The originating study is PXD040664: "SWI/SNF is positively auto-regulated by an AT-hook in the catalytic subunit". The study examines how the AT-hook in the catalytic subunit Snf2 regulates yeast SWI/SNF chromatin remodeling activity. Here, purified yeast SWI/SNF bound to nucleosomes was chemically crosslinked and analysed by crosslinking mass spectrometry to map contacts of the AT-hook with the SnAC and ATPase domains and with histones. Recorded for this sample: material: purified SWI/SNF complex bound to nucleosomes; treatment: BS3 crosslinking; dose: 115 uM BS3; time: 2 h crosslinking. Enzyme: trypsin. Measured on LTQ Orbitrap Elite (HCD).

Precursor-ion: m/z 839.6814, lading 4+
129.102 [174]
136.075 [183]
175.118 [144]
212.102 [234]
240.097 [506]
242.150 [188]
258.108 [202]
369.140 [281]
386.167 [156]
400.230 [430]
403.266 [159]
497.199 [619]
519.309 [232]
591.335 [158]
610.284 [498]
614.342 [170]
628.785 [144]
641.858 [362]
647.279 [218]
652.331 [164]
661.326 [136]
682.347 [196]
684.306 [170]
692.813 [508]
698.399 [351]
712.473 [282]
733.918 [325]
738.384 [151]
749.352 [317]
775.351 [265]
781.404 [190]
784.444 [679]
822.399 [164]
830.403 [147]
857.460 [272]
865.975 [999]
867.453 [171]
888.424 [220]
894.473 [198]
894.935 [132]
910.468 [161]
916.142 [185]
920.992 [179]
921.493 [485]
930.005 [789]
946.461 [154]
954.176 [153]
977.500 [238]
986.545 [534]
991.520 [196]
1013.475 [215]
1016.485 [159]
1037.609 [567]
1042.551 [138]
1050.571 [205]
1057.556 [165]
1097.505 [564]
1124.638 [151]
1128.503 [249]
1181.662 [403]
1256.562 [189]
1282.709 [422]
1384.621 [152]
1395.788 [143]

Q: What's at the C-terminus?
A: Residue: lysine (K).

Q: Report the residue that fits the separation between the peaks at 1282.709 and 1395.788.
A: Measured gap 113.079 versus residue mass 113.084: a match to leucine or isoleucine (L/I).

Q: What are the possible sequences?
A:
* [Gln->pyro-Glu]-QQEQLKQM[Oxidation]DQQLQYTALTGSPNNPLVQKK: 0.99

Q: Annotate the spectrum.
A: y1-H2O = 129.102 | Imm-Y = 136.075 | a2 = 212.102 | b2 = 240.097 | int(QL) = 242.150 | int(QE) = 258.108 | b3 = 369.140 | int(QEQ) = 386.167 | y3 = 403.266 | b4 = 497.199 | y9(2+) = 519.309 | y11(2+) = 591.335 | b5 = 610.284 | b10(2+) = 628.785 | y12(2+) = 641.858 | b11-NH3(2+) = 684.306 | b11(2+) = 692.813 | y13(2+) = 698.399 | y6 = 712.473 | y14(2+) = 733.918 | b6 = 738.384 | b12(2+) = 749.352 | y15(2+) = 784.444 | y16-NH3(2+) = 857.460 | y16(2+) = 865.975 | y24(3+) = 916.142 | y17-H2O(2+) = 920.992 | y17-NH3(2+) = 921.493 | y17(2+) = 930.005 | y18(2+) = 986.545 | b8 = 1013.475 | y9 = 1037.609 | y19(2+) = 1050.571 | y10 = 1124.638 | b9 = 1128.503 | y11 = 1181.662 | b10 = 1256.562 | y12 = 1282.709 | b11 = 1384.621 | y13 = 1395.788

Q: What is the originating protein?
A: Actin-related protein 7 (ARP7, Q12406), residues 260 to 288.

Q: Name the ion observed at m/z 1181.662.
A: The m/z 1181.662 peak is y11, meaning the last 11 residues (GSPNNPLVQKK), charge 1+.